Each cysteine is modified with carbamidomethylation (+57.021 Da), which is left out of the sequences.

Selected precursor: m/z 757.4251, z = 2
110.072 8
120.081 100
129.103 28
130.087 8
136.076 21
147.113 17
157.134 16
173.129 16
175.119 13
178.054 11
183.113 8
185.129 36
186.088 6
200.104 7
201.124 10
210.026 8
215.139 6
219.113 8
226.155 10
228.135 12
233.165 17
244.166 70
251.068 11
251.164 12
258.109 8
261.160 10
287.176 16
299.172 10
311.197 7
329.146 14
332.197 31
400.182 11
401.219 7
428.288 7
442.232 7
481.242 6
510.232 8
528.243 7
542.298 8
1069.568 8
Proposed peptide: LAFLNAQAAADAIPK (prob. 90%)
Precursor mass error: +3.7 ppm | Explained intensity: 69% | Bonds covered: 6 of 14 | Order taken from the database: L1-A2, N5-D11, A12-I13
Identified fragments: 147.113 = y1, 244.166 = y2, 428.288 = y4, 1069.568 = y11, 185.129 = b2, 332.197 = b3, 129.103 = y1-H2O, 130.087 = y1-NH3, 226.155 = y2-H2O, 542.298 = b5-NH3, 157.134 = a2, 186.088 = internal NA, 200.104 = internal AQ, 219.113 = internal AF, 228.135 = internal LN, 233.165 = internal FL-CO, 258.109 = internal AAD, 261.160 = internal FL, 299.172 = internal LNA, 329.146 = internal AAAD, 120.081 = immonium F

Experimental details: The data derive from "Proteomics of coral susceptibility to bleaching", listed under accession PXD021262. Recorded for this sample: organism: Montipora capitata; material: coral tissue and skeletal matrix. Proteins were proteolysed with trypsin. These are HCD spectra acquired on Q Exactive.